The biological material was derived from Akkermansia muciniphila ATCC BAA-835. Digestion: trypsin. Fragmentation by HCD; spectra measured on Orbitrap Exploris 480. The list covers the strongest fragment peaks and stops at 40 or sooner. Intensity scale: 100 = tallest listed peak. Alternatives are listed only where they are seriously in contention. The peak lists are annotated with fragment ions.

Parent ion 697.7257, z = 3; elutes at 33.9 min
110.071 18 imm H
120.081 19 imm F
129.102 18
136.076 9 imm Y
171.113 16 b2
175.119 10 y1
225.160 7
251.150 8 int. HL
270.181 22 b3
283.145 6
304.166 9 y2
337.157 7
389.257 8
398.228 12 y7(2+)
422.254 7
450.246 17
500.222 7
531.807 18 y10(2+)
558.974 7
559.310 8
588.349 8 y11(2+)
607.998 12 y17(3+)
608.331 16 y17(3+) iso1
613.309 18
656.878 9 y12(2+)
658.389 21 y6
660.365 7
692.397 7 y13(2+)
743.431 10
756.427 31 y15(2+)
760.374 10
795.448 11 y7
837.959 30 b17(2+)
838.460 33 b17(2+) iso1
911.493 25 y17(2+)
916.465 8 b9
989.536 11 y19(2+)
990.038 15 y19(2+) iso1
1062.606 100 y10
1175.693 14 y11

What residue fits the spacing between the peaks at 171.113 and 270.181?
Peak-to-peak difference 99.068; matches valine (V), residue mass 99.068.

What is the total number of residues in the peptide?
The peptide is 20 residues long.

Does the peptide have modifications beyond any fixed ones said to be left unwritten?
No, nothing to report.

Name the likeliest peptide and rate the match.
IGVFYGAAHLPGLHGALLER 0.99